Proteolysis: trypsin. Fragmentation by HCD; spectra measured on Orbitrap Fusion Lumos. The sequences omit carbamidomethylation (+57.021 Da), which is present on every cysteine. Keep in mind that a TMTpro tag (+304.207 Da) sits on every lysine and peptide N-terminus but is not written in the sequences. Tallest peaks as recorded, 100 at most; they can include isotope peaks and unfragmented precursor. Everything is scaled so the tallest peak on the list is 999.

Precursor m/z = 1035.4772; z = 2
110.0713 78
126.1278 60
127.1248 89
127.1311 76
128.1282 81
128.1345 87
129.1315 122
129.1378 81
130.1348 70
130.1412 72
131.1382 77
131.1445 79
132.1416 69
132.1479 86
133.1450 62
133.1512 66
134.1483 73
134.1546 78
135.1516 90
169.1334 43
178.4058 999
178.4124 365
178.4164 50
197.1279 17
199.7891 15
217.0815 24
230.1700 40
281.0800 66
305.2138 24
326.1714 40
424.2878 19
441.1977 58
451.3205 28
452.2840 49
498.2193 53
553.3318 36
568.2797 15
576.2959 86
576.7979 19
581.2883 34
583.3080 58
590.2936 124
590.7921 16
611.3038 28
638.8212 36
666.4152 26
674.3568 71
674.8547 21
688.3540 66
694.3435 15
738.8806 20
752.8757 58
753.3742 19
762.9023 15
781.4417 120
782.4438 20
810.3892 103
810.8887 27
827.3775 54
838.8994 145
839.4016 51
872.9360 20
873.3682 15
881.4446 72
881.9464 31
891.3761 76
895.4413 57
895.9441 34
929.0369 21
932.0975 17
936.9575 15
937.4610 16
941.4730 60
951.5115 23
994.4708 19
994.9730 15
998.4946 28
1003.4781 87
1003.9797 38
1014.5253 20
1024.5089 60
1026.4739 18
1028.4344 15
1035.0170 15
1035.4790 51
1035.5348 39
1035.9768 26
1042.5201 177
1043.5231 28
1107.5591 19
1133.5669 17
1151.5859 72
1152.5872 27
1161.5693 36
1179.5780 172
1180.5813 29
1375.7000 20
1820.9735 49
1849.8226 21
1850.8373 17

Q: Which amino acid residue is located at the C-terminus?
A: Aspartate, D.

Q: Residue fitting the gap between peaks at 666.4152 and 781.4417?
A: The distance between the peaks is 115.0265, which fits the residue mass of aspartate (D), 115.0269.

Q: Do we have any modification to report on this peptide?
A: Yes, the peptide has oxidation on M14.

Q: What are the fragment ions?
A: 281.0800 y2 +M(+15.99)D, 891.3761 y8, 1028.4344 y9 +H, 452.2840 b1 +F, 553.3318 b2 +T, 666.4152 b3 +L, 781.4417 b4 +D, 941.4730 b5 +C, 1042.5201 b6 +T, 1179.5780 b7 +H, 590.2936 b7++, 638.8212 b8++ +P, 1375.7000 b9 +V, 688.3540 b9++, 752.8757 b10++ +E, 810.3892 b11++ +D, 838.8994 b12++ +G, 895.4413 b13++ +I, 217.0815 y2-CH4SO, 827.3775 y8-CH4SO, 873.3682 y8-H2O, 1024.5089 b6-H2O, 1161.5693 b7-H2O, 581.2883 b7-H2O++, 424.2878 a1, 1014.5253 a6, 1151.5859 a7, 1003.4781 precursor-CH4SO++, 1026.4739 precursor-H2O++, 1035.4790 precursor++, 326.1714 internal PVE, 441.1977 internal PVED, 498.2193 internal PVEDG, 611.3038 internal PVEDGI, 110.0713 imm. H, 305.2138 tag ion, 126.1278 tag reporter, 127.1248 tag reporter, 127.1311 tag reporter, 128.1282 tag reporter, 128.1345 tag reporter, 129.1315 tag reporter, 129.1378 tag reporter, 130.1348 tag reporter, 130.1412 tag reporter, 131.1382 tag reporter, 131.1445 tag reporter, 132.1416 tag reporter, 132.1479 tag reporter, 133.1450 tag reporter, 133.1512 tag reporter, 134.1483 tag reporter, 134.1546 tag reporter, 135.1516 tag reporter, 590.7921 b7++ iso1, 753.3742 b10++ iso1, 782.4438 b4 iso1, 810.8887 b11++ iso1, 839.4016 b12++ iso1, 895.9441 b13++ iso1, 1003.9797 precursor-CH4SO++ iso1, 1035.9768 precursor++ iso1, 1043.5231 b6 iso1, 1152.5872 a7 iso1, 1180.5813 b7 iso1

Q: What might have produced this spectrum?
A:
1) FTLDCTHPVEDGIM(+15.99)D	99%

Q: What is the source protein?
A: Large ribosomal subunit protein eL22 (RPL22, P35268), residues 21 to 35.

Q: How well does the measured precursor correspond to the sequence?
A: Calculated m/z 1035.4776 implies an error of -0.4 ppm.

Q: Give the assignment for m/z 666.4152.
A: What appears at m/z 666.4152 is b3, namely the first 3 residues (FTL), charge 1+.

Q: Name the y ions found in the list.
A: y2, y8 and y9.